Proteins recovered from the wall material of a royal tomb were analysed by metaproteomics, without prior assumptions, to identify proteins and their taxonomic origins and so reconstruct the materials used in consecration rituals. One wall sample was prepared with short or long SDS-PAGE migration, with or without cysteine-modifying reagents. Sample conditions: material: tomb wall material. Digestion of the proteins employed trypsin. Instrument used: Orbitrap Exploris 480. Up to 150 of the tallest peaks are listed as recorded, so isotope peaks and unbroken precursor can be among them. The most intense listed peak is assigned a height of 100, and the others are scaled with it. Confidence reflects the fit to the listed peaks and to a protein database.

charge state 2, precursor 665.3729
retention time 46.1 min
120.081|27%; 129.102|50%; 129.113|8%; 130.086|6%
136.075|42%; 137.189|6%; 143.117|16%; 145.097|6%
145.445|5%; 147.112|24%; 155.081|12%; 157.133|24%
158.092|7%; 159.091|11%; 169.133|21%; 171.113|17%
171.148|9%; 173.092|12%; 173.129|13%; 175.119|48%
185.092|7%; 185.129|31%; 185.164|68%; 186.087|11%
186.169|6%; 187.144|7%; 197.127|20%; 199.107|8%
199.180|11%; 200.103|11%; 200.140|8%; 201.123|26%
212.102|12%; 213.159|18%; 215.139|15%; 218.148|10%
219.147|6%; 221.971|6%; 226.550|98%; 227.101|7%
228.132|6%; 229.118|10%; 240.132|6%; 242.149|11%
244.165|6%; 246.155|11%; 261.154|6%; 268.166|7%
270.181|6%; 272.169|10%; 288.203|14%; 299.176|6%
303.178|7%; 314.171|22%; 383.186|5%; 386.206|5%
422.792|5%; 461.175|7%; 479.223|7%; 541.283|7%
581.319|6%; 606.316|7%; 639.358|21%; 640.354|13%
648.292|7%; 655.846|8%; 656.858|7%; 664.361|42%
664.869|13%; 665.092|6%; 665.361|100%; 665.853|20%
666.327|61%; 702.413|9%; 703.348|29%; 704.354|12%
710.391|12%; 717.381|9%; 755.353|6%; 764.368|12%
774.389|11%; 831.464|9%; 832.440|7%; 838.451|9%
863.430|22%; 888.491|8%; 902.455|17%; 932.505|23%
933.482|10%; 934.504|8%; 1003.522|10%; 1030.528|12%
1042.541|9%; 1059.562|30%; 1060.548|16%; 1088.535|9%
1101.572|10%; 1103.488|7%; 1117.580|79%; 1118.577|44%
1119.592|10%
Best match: LVGGATEETIIAR [99%]
Modifications: none
Elemental formula: C57H100N16O20
Error: +1.0 ppm
Bonds covered: 7 of 12
Observed mass: 1328.731 Da
Order not fixed by the main ion series: L1-V2, G4-A5, E8-I11
Matched peaks:
1117.580,y11+
185.164,a2+
175.119,y1+
1118.577,y11+ 13C
932.505,y8+
213.159,b2+
1060.548,y10+
246.155,y2+
186.087,internal-GGA
1042.541,y10-H2O+
831.464,y7+
702.413,y6+
129.113,imm. R
158.092,y1-NH3+
656.858,parent-NH3++
270.181,b3+
186.169,a2+ 13C